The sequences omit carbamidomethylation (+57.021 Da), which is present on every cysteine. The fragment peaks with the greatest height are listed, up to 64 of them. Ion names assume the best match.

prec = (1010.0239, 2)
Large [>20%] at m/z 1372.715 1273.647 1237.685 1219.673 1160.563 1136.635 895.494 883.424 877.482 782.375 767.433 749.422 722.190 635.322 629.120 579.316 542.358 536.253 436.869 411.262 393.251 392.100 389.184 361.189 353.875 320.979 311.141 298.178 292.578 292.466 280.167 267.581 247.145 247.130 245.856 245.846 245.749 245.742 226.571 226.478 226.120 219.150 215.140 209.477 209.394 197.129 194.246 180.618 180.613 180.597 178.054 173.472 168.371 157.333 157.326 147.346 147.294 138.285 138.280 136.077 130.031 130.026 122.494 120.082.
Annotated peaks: y(2) at 247.130, y(6) at 782.375, y(7) at 883.424, b(8) at 767.433, b(10) at 895.494, b(12) at 1136.635, b(13) at 1237.685, b(6)-18 at 579.316, b(8)-18 at 749.422, b(10)-18 at 877.482, b(13)-18 at 1219.673, int(PQY) at 389.184, int(PQYF) at 536.253, int(PQYFV) at 635.322, immonium F at 120.082, immonium Y at 136.077
Peptide: VGPELTGIGAIQTPQYFVE, probability 90%
Calculated monoisotopic mass: 2018.0361 Da
Mass error: -1.4 ppm
From protein: Hypothetical (Diheme) protein (KsCSTR_07890, Q1PZE6)
Protein's organism: Kuenenia stuttgartiensis
Precursor neutral mass: 2018.033 Da

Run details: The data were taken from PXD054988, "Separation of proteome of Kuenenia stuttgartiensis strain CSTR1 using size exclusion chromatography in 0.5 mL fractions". The sample comes from Candidatus Kuenenia stuttgartensis. Recorded for this sample: run type: fraction series; strain: CSTR1; material: cell extract; extract: size exclusion fraction F4 (0.5 mL); fraction: F4. Digestion: trypsin. Recorded with HCD fragmentation (instrument: Orbitrap Fusion).